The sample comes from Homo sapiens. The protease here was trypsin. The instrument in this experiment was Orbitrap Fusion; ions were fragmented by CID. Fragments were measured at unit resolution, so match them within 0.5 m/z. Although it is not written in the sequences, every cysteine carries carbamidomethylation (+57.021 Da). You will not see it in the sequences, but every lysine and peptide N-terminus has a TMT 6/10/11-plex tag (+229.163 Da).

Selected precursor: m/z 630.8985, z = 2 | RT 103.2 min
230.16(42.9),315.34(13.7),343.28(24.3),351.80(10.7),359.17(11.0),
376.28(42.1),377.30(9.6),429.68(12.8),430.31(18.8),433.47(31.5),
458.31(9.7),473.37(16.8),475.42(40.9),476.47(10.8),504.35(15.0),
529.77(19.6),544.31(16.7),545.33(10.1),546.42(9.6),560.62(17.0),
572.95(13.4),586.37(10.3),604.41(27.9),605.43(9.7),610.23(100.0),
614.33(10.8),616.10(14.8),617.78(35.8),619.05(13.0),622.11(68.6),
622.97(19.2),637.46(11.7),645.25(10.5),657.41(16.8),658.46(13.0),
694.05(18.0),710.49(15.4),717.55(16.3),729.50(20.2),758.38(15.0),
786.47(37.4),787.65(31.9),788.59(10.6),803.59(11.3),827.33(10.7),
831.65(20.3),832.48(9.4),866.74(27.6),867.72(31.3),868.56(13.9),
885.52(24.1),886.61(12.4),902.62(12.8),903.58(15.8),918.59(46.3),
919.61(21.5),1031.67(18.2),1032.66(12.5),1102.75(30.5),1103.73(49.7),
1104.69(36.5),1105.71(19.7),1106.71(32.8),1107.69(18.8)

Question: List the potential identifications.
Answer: LSNLEVK, 0.99

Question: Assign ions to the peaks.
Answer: 376.28 y(1)+ +K | 475.42 y(2)+ +V | 604.41 y(3)+ +E | 717.55 y(4)+ +L | 831.65 y(5)+ +N | 918.59 y(6)+ +S | 343.28 b(1)+ +L | 430.31 b(2)+ +S | 544.31 b(3)+ +N | 657.41 b(4)+ +L | 786.47 b(5)+ +E | 885.52 b(6)+ +V | 458.31 y(2)-NH3+ | 586.37 y(3)-H2O+ | 315.34 a(1)+ | 359.17 y(4)++ or y(1)-NH3+ | 622.11 prec-H2O++ | 377.30 y(1)+ M+1 | 476.47 y(2)+ M+1 | 605.43 y(3)+ M+1 | 832.48 y(5)+ M+1 | 886.61 b(6)+ M+1 | 919.61 y(6)+ M+1

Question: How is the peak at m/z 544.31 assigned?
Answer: m/z 544.31, ion b(3)+, the first 3 residues (LSN), charge 1+.